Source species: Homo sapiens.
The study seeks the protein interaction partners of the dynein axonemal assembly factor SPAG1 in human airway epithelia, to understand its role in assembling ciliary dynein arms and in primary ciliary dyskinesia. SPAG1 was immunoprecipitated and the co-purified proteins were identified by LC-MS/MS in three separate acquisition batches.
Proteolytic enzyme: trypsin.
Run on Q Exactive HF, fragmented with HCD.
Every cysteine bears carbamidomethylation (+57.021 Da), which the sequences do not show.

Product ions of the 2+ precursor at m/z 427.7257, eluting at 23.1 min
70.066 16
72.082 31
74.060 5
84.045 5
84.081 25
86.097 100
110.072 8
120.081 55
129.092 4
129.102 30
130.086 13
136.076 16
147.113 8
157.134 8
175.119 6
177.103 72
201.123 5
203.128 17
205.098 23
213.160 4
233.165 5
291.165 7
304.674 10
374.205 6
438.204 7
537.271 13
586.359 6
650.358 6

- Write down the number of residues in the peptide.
  Residue count: 8.

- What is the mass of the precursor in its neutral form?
  A neutral mass of 853.437 Da follows from (m/z − 1.00728) × 2.

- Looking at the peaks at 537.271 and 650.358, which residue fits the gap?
  With a residue mass of 113.084, leucine or isoleucine (L/I) matches the gap of 113.087.

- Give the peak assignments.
  - 72.082: imm. V
- 84.081: imm. K-NH3
- 86.097: imm. L/I
- 120.081: imm. F
- 129.102: y1-H2O
- 130.086: y1-NH3
- 147.113: y1
- 177.103: a2
- 205.098: b2
- 213.160: internal LV
- 291.165: y3
- 374.205: y4-CH4SO
- 438.204: y4
- 537.271: y5
- 586.359: y6-CH4SO
- 650.358: y6

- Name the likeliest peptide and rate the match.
  GFLVM(+15.99)GSK
Probability: 0.99

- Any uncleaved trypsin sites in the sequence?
  Missed cleavages: none.

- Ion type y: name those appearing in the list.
  y1, y3, y4, y5 and y6.

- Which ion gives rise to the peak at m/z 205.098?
  m/z 205.098 is assigned as b2, that is, the first 2 residues (GF), charge 1+.